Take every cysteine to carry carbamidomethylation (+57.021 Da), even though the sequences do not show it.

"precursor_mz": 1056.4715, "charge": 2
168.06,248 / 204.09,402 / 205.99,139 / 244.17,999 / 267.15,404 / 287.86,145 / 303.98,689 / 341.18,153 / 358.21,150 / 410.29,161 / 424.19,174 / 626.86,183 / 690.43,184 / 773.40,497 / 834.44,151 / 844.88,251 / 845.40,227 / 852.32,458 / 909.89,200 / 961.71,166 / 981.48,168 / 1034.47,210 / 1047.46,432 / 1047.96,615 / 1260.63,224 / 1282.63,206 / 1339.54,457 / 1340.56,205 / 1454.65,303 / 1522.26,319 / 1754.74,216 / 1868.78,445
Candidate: RESFLYRSDSDYDM[+15.9949]SPK (tentative)
Fragment ions: 244.17 [y2] | 1047.46 [prec-H2O^2+] | 1047.96 [prec-NH3^2+] | 1868.78 [b15]

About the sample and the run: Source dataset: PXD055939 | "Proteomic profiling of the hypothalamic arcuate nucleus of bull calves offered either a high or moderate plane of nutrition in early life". The sample was obtained from Bos taurus. Protease: trypsin. Mass spectrometer Q Exactive HF, fragmentation HCD.